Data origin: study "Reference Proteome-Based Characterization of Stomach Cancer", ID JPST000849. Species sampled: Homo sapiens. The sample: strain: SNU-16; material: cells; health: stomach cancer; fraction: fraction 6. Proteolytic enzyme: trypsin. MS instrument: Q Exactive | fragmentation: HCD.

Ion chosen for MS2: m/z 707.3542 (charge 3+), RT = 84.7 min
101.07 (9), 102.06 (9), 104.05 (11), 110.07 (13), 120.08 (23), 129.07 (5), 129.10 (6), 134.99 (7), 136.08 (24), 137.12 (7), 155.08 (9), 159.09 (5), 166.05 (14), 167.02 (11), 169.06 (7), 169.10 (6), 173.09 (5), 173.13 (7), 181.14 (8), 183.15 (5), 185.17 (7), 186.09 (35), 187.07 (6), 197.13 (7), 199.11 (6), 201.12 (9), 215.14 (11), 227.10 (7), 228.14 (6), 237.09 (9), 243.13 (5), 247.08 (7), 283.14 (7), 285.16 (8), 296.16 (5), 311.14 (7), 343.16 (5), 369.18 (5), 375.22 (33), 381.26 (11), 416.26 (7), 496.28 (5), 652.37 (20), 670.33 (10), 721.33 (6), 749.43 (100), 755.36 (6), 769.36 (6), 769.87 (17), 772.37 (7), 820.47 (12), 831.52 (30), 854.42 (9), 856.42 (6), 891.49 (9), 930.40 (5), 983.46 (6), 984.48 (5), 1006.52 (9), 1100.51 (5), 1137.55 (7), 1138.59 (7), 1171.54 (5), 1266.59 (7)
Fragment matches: 101.07 is immonium Q, 102.06 is immonium E, 104.05 is immonium M, 155.08 is internal PG, 169.06 is b2-NH3, 169.10 is internal AP, 173.13 is internal LS-CO, 181.14 is y1, 186.09 is b2, 187.07 is internal GE, 201.12 is internal LS, 215.14 is internal EI-CO, 228.14 is internal QV, 243.13 is internal EI, 247.08 is internal MD, 285.16 is b3, 343.16 is internal NVE, 369.18 is internal PGVD, 375.22 is y7++, 381.26 is y3, 496.28 is y4, 652.37 is y6, 749.43 is y7, 755.36 is b8, 820.47 is y8, 854.42 is b9, 891.49 is y9, 983.46 is b10, 1006.52 is y10, 1137.55 is y11, 1266.59 is y12
Suggested sequence: GQVGGEINVEMDAAPGVDLSR[Label:13C(6)]
Match confidence: 99%
Modified residues: a heavy SILAC label on R21 | Calculated monoisotopic mass: 2119.0311 Da | Backbone bonds with an ion: 13 of 20 | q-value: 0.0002 | Protein match: Keratin, type I cytoskeletal 17 (KRT17, Q04695) | Residues: 231-251 | Organism: Homo sapiens | Observed mass: 2119.041 Da